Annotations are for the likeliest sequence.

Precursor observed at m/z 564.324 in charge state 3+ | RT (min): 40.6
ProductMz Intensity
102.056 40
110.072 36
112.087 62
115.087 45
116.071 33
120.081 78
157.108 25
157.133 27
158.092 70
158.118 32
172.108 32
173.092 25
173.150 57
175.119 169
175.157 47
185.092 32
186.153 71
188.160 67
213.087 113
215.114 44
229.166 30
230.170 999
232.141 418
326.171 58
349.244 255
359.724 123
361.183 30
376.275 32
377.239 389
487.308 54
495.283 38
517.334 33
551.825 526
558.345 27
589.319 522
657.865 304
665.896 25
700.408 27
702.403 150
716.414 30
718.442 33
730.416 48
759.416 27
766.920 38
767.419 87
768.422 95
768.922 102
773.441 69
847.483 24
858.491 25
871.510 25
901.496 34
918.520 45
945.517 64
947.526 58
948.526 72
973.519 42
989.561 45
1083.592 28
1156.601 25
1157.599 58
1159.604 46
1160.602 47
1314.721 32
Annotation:
  175.119 y1
  232.141 y2
  361.183 y3
  718.442 y4
  359.724 y4 2+
  847.483 y5
  918.520 y6
  989.561 y7
  495.283 y7 2+
  551.825 y8 2+
  1314.721 y10
  657.865 y10 2+
  377.239 b1
  589.319 b3
  702.403 b4
  773.441 b5
  973.519 b7
  665.896 b8 2+
  730.416 b9 2+
  157.108 y1-H2O
  158.092 y1-NH3
  215.114 y2-NH3
  901.496 y6-NH3
  349.244 a1
  185.092 internal PD-CO
  213.087 internal PD
  326.171 internal PDL
  487.308 internal EK(tmt)
  558.345 internal AEK(tmt)
  102.056 Imm-E
  112.087 Imm-R-NH3
  120.081 Imm-F
  230.170 whole tag
Proposed peptide: (tmt)-FPDLAAEK(tmt)EGR
Estimated probability: 99%
Modified residues: a TMT 6/10/11-plex tag on the N-terminus and a TMT 6/10/11-plex tag on K8; Theoretical neutral mass: 1689.9456 Da; Cleavages seen: 9 of 10; Source protein: Coiled-coil domain-containing protein 25 (Ccdc25, Q78PG9); Position in protein: 141-151; Organism: Mus musculus

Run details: The sample derives from Mus musculus. Sample details: strain: C57BL/6 background; material: tibialis anterior muscle; health: mixed: healthy and Duchenne muscular dystrophy models; time: 16 weeks of age; multiplexed genotypes: wild type, mdx, mdx52 (3 mice each); fraction: IEF fraction 62. The sample was digested using trypsin. Mass spectrometer Q Exactive, fragmentation HCD.